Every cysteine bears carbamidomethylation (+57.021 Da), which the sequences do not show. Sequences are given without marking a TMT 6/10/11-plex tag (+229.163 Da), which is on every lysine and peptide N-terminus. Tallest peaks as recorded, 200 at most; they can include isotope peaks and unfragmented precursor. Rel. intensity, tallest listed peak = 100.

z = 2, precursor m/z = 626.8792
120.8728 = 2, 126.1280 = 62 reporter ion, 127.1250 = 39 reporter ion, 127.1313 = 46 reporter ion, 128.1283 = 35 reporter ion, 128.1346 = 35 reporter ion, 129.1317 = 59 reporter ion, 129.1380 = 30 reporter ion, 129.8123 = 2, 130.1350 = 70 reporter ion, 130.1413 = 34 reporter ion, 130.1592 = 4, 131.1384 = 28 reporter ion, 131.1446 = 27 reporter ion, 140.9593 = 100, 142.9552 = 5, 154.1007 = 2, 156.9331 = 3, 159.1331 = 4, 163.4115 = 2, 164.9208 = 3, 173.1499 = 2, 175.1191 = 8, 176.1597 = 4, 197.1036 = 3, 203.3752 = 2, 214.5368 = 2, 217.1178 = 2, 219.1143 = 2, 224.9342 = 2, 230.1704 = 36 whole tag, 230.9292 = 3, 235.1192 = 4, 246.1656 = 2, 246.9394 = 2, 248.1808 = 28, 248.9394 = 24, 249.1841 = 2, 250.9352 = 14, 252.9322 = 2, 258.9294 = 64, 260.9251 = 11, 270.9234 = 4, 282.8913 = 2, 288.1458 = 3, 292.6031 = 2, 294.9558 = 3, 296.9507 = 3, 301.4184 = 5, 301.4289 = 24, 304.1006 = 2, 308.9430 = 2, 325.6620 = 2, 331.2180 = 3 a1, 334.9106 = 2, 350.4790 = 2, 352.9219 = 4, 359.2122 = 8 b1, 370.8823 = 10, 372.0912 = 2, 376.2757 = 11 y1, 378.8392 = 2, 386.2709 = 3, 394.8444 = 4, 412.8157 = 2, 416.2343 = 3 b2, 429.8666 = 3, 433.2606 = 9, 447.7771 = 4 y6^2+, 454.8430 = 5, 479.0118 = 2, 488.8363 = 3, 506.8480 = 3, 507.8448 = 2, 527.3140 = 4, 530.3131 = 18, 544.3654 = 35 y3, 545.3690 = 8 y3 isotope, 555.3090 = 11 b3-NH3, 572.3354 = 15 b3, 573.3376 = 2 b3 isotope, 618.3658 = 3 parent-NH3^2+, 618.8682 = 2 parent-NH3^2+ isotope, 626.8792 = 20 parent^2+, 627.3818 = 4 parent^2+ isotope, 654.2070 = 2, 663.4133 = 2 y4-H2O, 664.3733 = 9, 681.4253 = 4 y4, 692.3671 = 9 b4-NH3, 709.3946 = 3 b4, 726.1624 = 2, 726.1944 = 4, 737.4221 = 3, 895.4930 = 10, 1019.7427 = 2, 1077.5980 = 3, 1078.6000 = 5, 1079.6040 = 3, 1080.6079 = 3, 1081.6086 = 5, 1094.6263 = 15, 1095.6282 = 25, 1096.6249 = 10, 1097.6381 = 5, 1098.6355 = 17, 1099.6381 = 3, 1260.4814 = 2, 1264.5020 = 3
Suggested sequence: EGRHPAK
Chance of being right: 95%
Monoisotopic mass: 1251.7453 Da | Error: -1.2 ppm | Explained intensity: 53% | Cleavages seen: 5 of 6 | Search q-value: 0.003 | Protein: Rho GTPase-activating protein 32 (Arhgap32, Q811P8) | Protein positions: 1814-1820 | Neutral mass: 1251.744 Da | Order not shown by the fragments: P5-A6

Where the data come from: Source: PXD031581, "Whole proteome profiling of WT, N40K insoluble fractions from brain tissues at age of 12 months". The sample comes from Mus musculus. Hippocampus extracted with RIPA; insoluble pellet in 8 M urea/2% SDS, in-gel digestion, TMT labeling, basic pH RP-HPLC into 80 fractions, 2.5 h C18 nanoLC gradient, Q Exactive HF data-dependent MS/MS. Experimental condition: run type: fraction series; material: hippocampus; time: 12 months of age; extract: RIPA-insoluble fraction (8 M urea, 2% SDS); tmt mix: wild type and N40K transgenic; fraction: 36. Digested with trypsin. For these measurements the instrument was Q Exactive HF and fragmentation was done by HCD.